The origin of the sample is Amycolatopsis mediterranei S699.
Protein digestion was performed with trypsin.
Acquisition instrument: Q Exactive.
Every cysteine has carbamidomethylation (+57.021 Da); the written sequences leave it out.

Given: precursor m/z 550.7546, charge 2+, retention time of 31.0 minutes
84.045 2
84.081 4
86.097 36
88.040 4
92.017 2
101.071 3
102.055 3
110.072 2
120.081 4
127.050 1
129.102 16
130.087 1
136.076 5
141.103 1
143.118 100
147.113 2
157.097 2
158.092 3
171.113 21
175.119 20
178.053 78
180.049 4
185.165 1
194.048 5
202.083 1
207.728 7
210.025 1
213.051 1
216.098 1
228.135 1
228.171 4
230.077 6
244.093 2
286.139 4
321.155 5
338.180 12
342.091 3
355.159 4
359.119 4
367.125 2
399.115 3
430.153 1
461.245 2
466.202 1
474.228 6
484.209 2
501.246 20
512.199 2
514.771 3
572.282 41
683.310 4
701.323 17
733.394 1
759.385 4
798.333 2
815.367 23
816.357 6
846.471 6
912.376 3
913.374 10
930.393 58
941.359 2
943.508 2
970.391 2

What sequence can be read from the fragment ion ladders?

The precursor at m/z 550.7546, charge 2+, has a neutral mass of 1099.495 Da.

y series, reading in from the C-terminus, initial value water plus a proton (19.018):
y1 175.119: +156.101 = R
y2 338.180: +163.061 = Y
y3 501.246: +163.066 = Y
y4 572.282: +71.036 = A
y5 701.323: +129.041 = E
y6 815.367: +114.044 = N
y7 930.393: +115.026 = D
From: last y ion; to: whole peptide (MH+); difference: 170.11 = possibly A + V, or G + L/I (order not shown)

b ladder (N-terminus first), start = proton (1.007):
b2 171.113: +170.106 = possibly A + V, or G + L/I (order not shown)
b3 286.139: +115.026 = D

Putting the steps together: {170.106}DNEAYYR. This is not a full sequence.

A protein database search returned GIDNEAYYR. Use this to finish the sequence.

GI accounts for the 170.106 gap (calc. 170.106).
The peptide's calculated mass is 1099.493 Da.

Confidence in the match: confident
Identified fragments: 84.05 (E-H2O immonium) | 86.10 (L/I immonium) | 88.04 (D immonium) | 102.06 (E immonium) | 136.08 (Y immonium) | 143.12 (a(2)) | 158.09 (y(1)-NH3) | 171.11 (b(2)) | 175.12 (y(1)) | 202.08 (int. DN-CO) | 216.10 (int. NE-CO) | 230.08 (int. DN) | 244.09 (int. NE) | 286.14 (b(3)) | 321.16 (y(2)-NH3) | 338.18 (y(2)) | 359.12 (int. DNE) | 430.15 (int. DNEA) | 501.25 (y(3)) | 512.20 (b(5)-NH3) | 572.28 (y(4)) | 683.31 (y(5)-H2O) | 701.32 (y(5)) | 798.33 (y(6)-NH3) | 815.37 (y(6)) | 912.38 (y(7)-H2O) | 913.37 (y(7)-NH3) | 930.39 (y(7))